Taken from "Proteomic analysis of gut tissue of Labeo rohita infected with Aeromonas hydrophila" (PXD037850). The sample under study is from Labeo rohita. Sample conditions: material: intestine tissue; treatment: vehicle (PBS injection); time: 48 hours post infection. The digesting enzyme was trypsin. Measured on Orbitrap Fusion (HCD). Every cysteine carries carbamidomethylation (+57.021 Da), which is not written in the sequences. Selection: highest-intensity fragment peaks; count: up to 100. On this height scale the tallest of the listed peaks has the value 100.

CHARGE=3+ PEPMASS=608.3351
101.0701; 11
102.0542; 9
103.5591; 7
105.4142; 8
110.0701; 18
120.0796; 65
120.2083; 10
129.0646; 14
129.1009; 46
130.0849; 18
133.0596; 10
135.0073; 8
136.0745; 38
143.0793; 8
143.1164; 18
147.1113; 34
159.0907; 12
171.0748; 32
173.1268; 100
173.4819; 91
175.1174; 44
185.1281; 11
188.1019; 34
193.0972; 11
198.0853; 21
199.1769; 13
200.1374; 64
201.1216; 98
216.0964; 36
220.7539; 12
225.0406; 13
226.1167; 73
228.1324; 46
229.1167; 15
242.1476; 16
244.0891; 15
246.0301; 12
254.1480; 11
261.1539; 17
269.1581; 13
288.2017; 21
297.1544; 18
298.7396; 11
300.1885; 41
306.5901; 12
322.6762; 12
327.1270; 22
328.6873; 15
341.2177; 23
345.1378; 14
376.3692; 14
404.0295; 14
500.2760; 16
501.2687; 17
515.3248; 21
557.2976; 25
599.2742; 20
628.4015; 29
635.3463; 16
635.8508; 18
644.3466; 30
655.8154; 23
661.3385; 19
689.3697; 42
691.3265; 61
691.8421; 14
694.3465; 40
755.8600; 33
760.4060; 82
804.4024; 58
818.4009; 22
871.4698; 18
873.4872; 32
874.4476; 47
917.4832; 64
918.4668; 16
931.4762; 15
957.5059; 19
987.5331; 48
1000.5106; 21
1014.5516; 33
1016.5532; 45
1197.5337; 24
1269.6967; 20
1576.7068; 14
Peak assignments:
- 147.1113: y1 +K
- 254.1480: y5++
- 644.3466: y6 +H
- 322.6762: y6++
- 871.4698: y8 +NL
- 1000.5106: y9 +E
- 557.2976: y10++ +I
- 635.3463: y12++ +GV
- 216.0964: b2 +QS
- 129.1009: y1-H2O
- 130.0849: y1-NH3
- 198.0853: b2-H2O
- 101.0701: a1
- 188.1019: a2
- 102.0542: E immonium
- 110.0701: H immonium
- 120.0796: F immonium
- 635.8508: y12++ isotope
Peptide call: QSPQIGVIENLHAAAFK - near certain, 98%
Modifications: none
Chemical formula: C82H131N23O24
Theoretical neutral mass: 1821.9737 Da
Intensity explained: 19%
Backbone bonds with an ion: 8 of 16
Measured neutral mass: 1821.983 Da
Another precursor seems to contribute: SLVLLDVSENK (2+, m/z 608.84): b2 201.1216, y2 261.1539, b3 300.1885, y7 804.4024, y8 917.4832, y9 1016.5532